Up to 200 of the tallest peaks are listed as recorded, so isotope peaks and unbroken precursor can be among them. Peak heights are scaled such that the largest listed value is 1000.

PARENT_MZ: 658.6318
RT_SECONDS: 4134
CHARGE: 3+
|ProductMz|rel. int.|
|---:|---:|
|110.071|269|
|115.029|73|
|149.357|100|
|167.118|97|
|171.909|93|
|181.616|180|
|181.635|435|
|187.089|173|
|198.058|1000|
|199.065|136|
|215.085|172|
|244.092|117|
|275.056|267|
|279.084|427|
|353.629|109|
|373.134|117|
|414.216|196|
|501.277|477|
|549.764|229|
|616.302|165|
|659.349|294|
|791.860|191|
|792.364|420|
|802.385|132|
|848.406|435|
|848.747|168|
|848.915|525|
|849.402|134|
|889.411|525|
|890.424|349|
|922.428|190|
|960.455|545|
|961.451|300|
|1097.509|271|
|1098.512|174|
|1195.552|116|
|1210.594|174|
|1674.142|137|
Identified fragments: 501.277 [y4+], 616.302 [y5+], 802.385 [y6+], 889.411 [y7+], 960.455 [y8+], 1097.509 [y9+], 1210.594 [y10+], 791.860 [y13++], 848.406 [y14++], 279.084 [b2+], 215.085 [b2-CH4SO+], 244.092 [int(NE)], 373.134 [int(NEE)], 110.071 [immonium H], 848.915 [y14++ isotope], 961.451 [y8+ isotope], 1098.512 [y9+ isotope]
Rank 1: M(ox)MINEELHASWDQPTR
Probability: 50%
Alternatives: MM(ox)INEELHASWDQPTR - 45%
Too few site-determining ions to place the modification firmly.
Neutral mass: 1972.874 Da

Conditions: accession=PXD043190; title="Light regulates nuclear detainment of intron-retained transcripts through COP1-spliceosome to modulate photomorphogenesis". Organism(s): Arabidopsis thaliana. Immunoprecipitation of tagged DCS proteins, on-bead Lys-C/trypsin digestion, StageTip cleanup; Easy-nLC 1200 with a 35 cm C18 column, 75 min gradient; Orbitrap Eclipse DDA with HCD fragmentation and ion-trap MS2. The proteins were cleaved with trypsin. Fragmentation used: HCD.